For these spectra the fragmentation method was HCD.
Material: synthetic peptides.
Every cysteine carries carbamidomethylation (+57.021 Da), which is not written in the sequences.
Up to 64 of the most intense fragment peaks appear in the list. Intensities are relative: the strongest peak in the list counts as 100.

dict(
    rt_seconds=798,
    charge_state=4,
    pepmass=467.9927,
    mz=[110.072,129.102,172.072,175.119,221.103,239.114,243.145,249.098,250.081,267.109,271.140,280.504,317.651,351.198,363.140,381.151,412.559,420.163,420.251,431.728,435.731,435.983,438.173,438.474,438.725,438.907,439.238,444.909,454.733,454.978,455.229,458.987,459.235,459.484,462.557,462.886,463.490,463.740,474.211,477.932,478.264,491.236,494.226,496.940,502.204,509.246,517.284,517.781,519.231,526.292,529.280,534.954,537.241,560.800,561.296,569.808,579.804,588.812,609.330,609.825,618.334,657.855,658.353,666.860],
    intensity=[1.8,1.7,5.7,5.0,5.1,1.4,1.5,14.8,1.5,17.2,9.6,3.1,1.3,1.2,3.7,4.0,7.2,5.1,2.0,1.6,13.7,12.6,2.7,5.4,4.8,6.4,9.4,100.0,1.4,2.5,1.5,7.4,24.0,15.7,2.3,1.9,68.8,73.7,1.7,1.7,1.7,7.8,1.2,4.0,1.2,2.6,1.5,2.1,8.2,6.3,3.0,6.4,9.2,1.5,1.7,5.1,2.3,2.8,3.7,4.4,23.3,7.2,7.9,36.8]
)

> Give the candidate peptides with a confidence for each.
EHNGVPPSPDRAPPSRR [near certain, 99%]

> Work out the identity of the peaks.
m/z 110.072: imm. H
m/z 172.072: internal NG
m/z 175.119: y1
m/z 239.114: a2
m/z 249.098: b2-H2O
m/z 267.109: b2
m/z 271.140: internal NGV
m/z 280.504: y7+++
m/z 317.651: b6++
m/z 351.198: y9+++
m/z 363.140: b3-H2O
m/z 381.151: b3
m/z 412.559: y11+++
m/z 420.163: b4-H2O
m/z 420.251: y7++
m/z 435.731: y16++++
m/z 435.983: y16++++ 13C
m/z 438.173: b4
m/z 444.909: y12+++
m/z 463.490: precursor-H2O++++
m/z 463.740: precursor-NH3++++
m/z 477.932: y13+++
m/z 478.264: y13+++ 13C
m/z 494.226: internal PPSPD
m/z 496.940: y14+++
m/z 509.246: a5
m/z 517.284: y9-H2O++
m/z 517.781: y9-NH3++
m/z 519.231: b5-H2O
m/z 526.292: y9++
m/z 534.954: y15+++
m/z 537.241: b5
m/z 560.800: y10-H2O++
m/z 561.296: y10-NH3++
m/z 569.808: y10++
m/z 609.330: y11-H2O++
m/z 609.825: y11-NH3++
m/z 618.334: y11++
m/z 657.855: y12-H2O++
m/z 658.353: y12-NH3++
m/z 666.860: y12++